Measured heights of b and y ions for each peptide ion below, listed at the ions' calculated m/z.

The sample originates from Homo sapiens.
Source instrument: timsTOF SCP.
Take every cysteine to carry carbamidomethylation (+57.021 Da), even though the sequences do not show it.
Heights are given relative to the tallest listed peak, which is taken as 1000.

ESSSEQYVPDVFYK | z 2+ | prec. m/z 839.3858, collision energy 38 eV
	310.176 / 602 y(2)
	391.146 / 507 b(4)
	457.245 / 679 y(3)
	520.189 / 547 b(5)
	556.313 / 330 y(4)
	648.247 / 516 b(6)
	671.340 / 430 y(5)
	768.393 / 1000 y(6)
	811.310 / 186 b(7)
	867.461 / 968 y(7)
	910.379 / 769 b(8)
	1007.432 / 149 b(9)
	1030.524 / 339 y(8)
	1158.583 / 439 y(9)
	1287.626 / 45 y(10)

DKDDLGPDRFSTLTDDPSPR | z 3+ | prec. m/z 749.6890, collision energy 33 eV
	359.156 / 253 b(3)
	394.183 / 154 y(7)^2+
	450.725 / 442 y(8)^2+
	456.257 / 1000 y(4)
	474.183 / 128 b(4)
	571.283 / 330 y(5)
	580.273 / 349 b(10)^2+
	587.267 / 381 b(5)
	618.299 / 311 y(11)^2+
	644.289 / 205 b(6)
	674.312 / 237 b(12)^2+
	686.310 / 289 y(6)
	696.349 / 436 y(12)^2+
	730.854 / 372 b(13)^2+
	781.378 / 349 b(14)^2+
	787.358 / 404 y(7)
	802.389 / 167 y(14)^2+
	830.900 / 346 y(15)^2+
	838.892 / 369 b(15)^2+
	856.368 / 359 b(8)
	887.442 / 240 y(16)^2+
	896.405 / 705 b(16)^2+
	900.442 / 218 y(8)
	944.955 / 526 y(17)^2+
	988.448 / 173 b(18)^2+
	1001.490 / 32 y(9)
	1002.469 / 321 y(18)^2+

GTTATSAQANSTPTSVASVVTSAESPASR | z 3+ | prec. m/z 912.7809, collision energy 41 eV
	331.161 / 338 b(4)
	430.241 / 417 y(4)
	502.754 / 134 y(10)^2+
	517.273 / 315 y(5)
	519.241 / 272 b(6)
	590.278 / 167 b(7)
	631.323 / 105 y(13)^2+
	646.315 / 325 y(6)
	717.353 / 364 y(7)
	718.337 / 334 b(8)
	804.385 / 1000 y(8)
	905.432 / 292 y(9)
	1004.501 / 223 y(10)
	1203.591 / 154 y(25)^2+
	1261.638 / 256 y(13)
	1376.629 / 79 b(15)

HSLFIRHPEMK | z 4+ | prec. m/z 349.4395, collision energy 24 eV
	278.153 / 362 y(2)
	338.182 / 665 b(3)
	377.722 / 809 b(6)^2+
	407.196 / 835 y(3)
	446.251 / 1000 b(7)^2+
	485.251 / 566 b(4)
	504.249 / 869 y(4)
	598.335 / 915 b(5)
	754.436 / 454 b(6)
	891.495 / 585 b(7)

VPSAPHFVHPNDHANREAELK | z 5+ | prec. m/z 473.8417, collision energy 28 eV
	260.197 / 1000 y(2)
	389.239 / 652 y(3)
	430.235 / 447 y(7)^2+
	465.754 / 589 y(8)^2+
	534.283 / 766 y(9)^2+
	589.319 / 262 y(5)
	591.797 / 844 y(10)^2+
	648.818 / 418 y(11)^2+
	649.817 / 64 b(12)^2+
	697.345 / 660 y(12)^2+
	765.874 / 461 y(13)^2+
	930.500 / 560 y(8)
	1067.559 / 780 y(9)

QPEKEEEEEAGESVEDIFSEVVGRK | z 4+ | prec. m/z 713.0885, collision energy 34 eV
	355.161 / 525 b(3)
	360.235 / 233 y(3)
	371.174 / 42 b(6)^2+
	459.304 / 433 y(4)
	461.261 / 595 y(8)^2+
	558.372 / 409 y(5)
	575.317 / 577 y(10)^2+
	612.299 / 237 b(5)
	628.768 / 474 b(11)^2+
	639.838 / 609 y(11)^2+
	687.415 / 51 y(6)
	689.372 / 442 y(12)^2+
	732.888 / 1000 y(13)^2+
	774.447 / 293 y(7)
	797.410 / 623 y(14)^2+
	825.920 / 623 y(15)^2+
	861.439 / 507 y(16)^2+
	921.515 / 372 y(8)
	1128.469 / 42 b(9)
	1149.626 / 288 y(10)

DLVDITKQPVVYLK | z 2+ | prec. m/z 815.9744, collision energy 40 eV
	328.187 / 742 b(3)
	423.260 / 750 y(3)
	443.214 / 1000 b(4)
	556.298 / 705 b(5)
	657.345 / 439 b(6)
	718.450 / 765 y(6)
	846.508 / 606 y(7)
	913.499 / 356 b(8)
	974.603 / 394 y(8)
	1075.651 / 341 y(9)

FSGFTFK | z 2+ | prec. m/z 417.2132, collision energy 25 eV
	235.108 / 1000 b(2)
	294.181 / 819 y(2)
	395.229 / 880 y(3)
	542.297 / 361 y(4)
	599.319 / 586 y(5)
	686.351 / 940 y(6)

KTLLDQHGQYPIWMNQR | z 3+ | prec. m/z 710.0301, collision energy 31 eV
	447.246 / 834 b(8)^2+
	548.261 / 273 y(4)
	571.345 / 317 b(5)
	641.333 / 611 b(11)^2+
	646.814 / 690 y(10)^2+
	734.340 / 324 y(5)
	779.373 / 597 y(12)^2+
	790.915 / 1000 b(13)^2+
	847.424 / 158 y(6)
	944.477 / 511 y(7)
	1021.543 / 554 b(9)

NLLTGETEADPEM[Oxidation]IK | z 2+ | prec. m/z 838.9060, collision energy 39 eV
	341.218 / 1000 b(3)
	442.266 / 87 b(4)
	536.275 / 417 y(4)
	628.330 / 567 b(6)
	633.328 / 701 y(5)
	729.378 / 504 b(7)
	748.355 / 496 y(6)
	819.392 / 504 y(7)
	858.420 / 725 b(8)
	929.457 / 441 b(9)
	948.434 / 590 y(8)
	1044.484 / 268 b(10)
	1049.482 / 771 y(9)
	1178.525 / 433 y(10)
	1235.546 / 189 y(11)
	1336.594 / 205 y(12)

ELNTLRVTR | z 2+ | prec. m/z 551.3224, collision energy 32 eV
	243.134 / 748 b(2)
	276.167 / 504 y(2)
	357.177 / 583 b(3)
	375.235 / 1000 y(3)
	531.336 / 181 y(4)
	644.420 / 472 y(5)
	727.410 / 378 b(6)
	745.468 / 425 y(6)
	826.478 / 748 b(7)
	859.511 / 701 y(7)
	927.526 / 480 b(8)

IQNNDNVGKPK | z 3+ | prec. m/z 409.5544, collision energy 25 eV
	242.150 / 600 b(2)
	244.166 / 643 y(2)
	356.193 / 515 b(3)
	429.282 / 430 y(4)
	493.257 / 806 y(9)^2+
	528.350 / 1000 y(5)
	642.393 / 285 y(6)

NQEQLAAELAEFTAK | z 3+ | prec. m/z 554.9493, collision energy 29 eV
	243.109 / 423 b(2)
	319.198 / 548 y(3)
	333.676 / 711 y(6)^2+
	372.151 / 53 b(3)
	390.219 / 961 y(7)^2+
	466.266 / 534 y(4)
	500.210 / 476 b(4)
	595.309 / 688 y(5)
	613.294 / 447 b(5)
	666.346 / 1000 y(6)
	684.331 / 668 b(6)
	755.368 / 539 b(7)
	779.430 / 846 y(7)
	884.411 / 745 b(8)
	908.472 / 476 y(8)
	979.509 / 245 y(9)
	1050.547 / 380 y(10)

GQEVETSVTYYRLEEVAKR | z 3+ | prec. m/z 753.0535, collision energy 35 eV
	315.130 / 506 b(3)
	414.198 / 461 b(4)
	500.799 / 583 y(8)^2+
	543.241 / 603 b(5)
	582.330 / 570 y(9)^2+
	602.362 / 147 y(5)
	644.289 / 417 b(6)
	663.862 / 897 y(10)^2+
	714.386 / 481 y(11)^2+
	731.321 / 218 b(7)
	731.405 / 487 y(6)
	763.920 / 750 y(12)^2+
	807.436 / 853 y(13)^2+
	830.389 / 391 b(8)
	844.489 / 263 y(7)
	857.960 / 1000 y(14)^2+
	922.481 / 711 y(15)^2+
	972.015 / 551 y(16)^2+
	1036.537 / 647 y(17)^2+